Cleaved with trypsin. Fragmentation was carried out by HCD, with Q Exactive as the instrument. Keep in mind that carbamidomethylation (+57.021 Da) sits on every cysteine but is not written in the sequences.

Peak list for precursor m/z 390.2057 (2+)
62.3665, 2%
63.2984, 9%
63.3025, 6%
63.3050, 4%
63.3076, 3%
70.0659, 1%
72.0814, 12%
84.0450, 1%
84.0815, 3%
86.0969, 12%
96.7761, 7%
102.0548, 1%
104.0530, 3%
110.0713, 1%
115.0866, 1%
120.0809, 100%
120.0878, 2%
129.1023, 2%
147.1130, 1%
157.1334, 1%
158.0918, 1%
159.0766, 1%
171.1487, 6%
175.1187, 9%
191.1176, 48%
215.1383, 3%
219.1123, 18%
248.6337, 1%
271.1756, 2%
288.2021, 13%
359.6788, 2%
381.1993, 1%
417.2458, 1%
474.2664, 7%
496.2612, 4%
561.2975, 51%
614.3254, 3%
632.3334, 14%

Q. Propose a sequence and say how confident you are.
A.
1) FASGELR (0.99)

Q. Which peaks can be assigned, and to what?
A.
y1 175.1187
y2 288.2021
y3 417.2458
y4 474.2664
y5 561.2975
y6 632.3334
b2 219.1123
y1-NH3 158.0918
y2-NH3 271.1756
y6-H2O 614.3254
a2 191.1176
precursor-H2O 2+ 381.1993
int. AS 159.0766
imm(E-H2O) 84.0450
imm(L/I) 86.0969
imm(E) 102.0548
imm(F) 120.0809

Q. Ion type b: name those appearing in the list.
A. b2.